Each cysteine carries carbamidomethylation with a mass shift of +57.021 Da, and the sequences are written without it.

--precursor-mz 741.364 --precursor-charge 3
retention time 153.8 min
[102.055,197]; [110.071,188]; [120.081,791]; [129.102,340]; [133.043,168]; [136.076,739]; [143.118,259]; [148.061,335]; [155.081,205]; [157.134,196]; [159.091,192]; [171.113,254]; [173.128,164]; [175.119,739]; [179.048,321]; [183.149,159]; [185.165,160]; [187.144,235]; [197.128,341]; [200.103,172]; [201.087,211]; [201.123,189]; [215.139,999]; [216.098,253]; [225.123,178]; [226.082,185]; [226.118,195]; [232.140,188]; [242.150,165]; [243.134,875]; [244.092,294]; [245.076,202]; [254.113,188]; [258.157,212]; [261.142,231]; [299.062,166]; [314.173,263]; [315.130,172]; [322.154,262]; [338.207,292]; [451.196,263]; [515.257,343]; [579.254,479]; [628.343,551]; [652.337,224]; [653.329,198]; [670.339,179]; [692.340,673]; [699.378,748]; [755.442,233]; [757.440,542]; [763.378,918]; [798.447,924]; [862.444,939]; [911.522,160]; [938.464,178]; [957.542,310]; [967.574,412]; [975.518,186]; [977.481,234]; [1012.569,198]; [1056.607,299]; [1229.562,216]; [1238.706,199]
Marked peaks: 102.06: a1, 133.04: C(cam) immonium, 175.12: y1, 215.14: a2, 225.12: b2-H2O, 243.13: b2, 258.16: y2-CH4SO, 315.13: internal ENA, 322.15: y2, 338.21: b3-H2O, 451.20: y3, 515.26: y4-CH4SO, 579.25: y4, 628.34: y5-CH4SO, 670.34: b6, 692.34: y5, 699.38: y6-CH4SO, 763.38: y6, 798.45: y7-CH4SO, 862.44: y7
Best match: EIIENACSSAATIVAIQEM[Oxidation]R, probability 0.99
PTMs: oxidation on M19; Molecular formula: C91H156N26O34S2; Theoretical neutral mass: 2221.0719 Da; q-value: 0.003; Residues whose order the peaks leave open: E1-I2, I3-A6, C7-I13

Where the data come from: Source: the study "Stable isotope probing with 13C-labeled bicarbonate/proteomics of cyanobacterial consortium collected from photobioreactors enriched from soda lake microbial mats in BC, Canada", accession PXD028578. This one is from Phormidium sp. OSCR. The sample: material: cell pellet; treatment: 13C-bicarbonate (2% 13C); setting: stirred photobioreactor, 16:8 h light:dark. The proteins were cleaved with trypsin. Instrument: Q Exactive (fragmentation by HCD).